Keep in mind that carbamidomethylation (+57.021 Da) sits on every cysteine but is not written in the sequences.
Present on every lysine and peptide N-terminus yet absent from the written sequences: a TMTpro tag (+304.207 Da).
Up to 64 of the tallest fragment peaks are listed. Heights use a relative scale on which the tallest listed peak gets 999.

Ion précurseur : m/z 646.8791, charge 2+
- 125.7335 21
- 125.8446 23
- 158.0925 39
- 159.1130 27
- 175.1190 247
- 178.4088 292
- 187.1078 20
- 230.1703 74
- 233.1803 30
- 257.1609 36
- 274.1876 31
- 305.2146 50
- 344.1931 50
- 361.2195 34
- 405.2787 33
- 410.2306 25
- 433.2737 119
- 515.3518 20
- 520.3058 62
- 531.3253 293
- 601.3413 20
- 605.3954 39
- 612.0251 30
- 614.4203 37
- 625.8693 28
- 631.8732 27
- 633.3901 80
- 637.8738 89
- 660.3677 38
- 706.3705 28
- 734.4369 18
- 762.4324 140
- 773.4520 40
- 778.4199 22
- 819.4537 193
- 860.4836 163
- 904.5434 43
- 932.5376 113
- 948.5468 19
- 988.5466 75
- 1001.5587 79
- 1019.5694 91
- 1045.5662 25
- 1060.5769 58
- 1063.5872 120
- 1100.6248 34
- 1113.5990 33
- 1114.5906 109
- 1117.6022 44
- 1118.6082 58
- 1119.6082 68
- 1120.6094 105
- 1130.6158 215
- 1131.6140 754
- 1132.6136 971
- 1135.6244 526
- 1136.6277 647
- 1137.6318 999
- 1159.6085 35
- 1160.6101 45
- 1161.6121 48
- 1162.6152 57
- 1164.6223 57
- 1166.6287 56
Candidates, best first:
- QSLEGLSVR (0.99)
Molecular formula: C49[13C]7H98N14[15N]2O18
Precursor error: +1.2 ppm
Explained intensity: 27%
Backbone bonds with an ion: 8 of 8
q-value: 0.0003
Protein: Putative lipid scramblase CLPTM1 (CLPTM1, O96005)
Identified fragments: y1-NH3 158.0925; y1 175.1190; y2-NH3 257.1609; y2 274.1876; whole tag 305.2146; y3-NH3 344.1931; y3 361.2195; a1 405.2787; b1 433.2737; b2 520.3058; y5 531.3253; a3 605.3954; b3 633.3901; precursor-H2O(2+) 637.8738; y6 660.3677; a4 734.4369; b4 762.4324; y7 773.4520; b5 819.4537; y8 860.4836; a6 904.5434; b6 932.5376; b7-H2O 1001.5587; b7 1019.5694; b8-H2O 1100.6248

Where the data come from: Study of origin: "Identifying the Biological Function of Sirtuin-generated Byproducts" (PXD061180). The sample was taken from Homo sapiens. Sample details: strain: HCT116; material: cell lysate; extract: soluble fraction after 48-58 °C heat gradient; multiplexed treatments: water control, O-acetyl-ADP-ribose, ADP-ribose, nicotinamide, NAD, AMP (1 mM each). The peptides result from digestion with trypsin. Spectra from Orbitrap Fusion Lumos, fragmentation method HCD.